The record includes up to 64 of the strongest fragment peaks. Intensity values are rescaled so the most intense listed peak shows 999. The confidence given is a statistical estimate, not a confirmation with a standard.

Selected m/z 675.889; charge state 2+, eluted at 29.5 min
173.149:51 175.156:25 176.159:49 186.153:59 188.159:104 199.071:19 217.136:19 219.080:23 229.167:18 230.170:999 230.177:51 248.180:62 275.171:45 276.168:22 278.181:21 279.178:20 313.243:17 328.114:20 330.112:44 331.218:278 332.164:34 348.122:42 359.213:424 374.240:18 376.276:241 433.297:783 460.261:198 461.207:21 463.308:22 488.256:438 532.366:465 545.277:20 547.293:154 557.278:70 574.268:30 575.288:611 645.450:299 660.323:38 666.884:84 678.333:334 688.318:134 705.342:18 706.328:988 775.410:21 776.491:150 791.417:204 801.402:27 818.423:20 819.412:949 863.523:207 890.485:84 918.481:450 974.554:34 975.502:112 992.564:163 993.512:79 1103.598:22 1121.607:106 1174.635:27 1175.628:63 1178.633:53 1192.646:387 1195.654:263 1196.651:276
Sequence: [TMT6plex]-EESMLVGK[TMT6plex] (confidence 0.99)
Modified residues: a TMT 6/10/11-plex tag on the N-terminus and a TMT 6/10/11-plex tag on K8
Formula: C53[13C]8H105N11[15N]2O18S
Monoisotopic mass: 1349.7630 Da
Matched intensity: 81%
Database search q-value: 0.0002
Protein match: G protein-regulated inducer of neurite outgrowth 1 (Gprin1, A0A8I6AJM0)
Taxon: Rattus norvegicus
Observed mass: 1349.763 Da
Identified fragments:
whole tag 230.170
b4 706.328
b5 819.412
y2 433.297
b3 575.288
y3 532.366
b6 918.481
b2 488.256
b1 359.213
a4 678.333
y4 645.450
a1 331.218
y1 376.276
y6 863.523
a5 791.417
a2 460.261
y7 992.564
a3 547.293
y5 776.491
b4-H2O 688.318
b7 975.502
parent-H2O++ 666.884
a6 890.485
b3-H2O 557.278
ESM-H2O internal 330.112
ESM internal 348.122
SML internal 332.164
y7-H2O 974.554
b5-H2O 801.402
SM internal 219.080
ESML internal 461.207

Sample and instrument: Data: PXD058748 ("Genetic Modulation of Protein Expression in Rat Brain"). The sample comes from Rattus norvegicus. Sample conditions: material: whole brain. Cleavage enzyme: trypsin. Data were collected with HCD fragmentation on Orbitrap Fusion.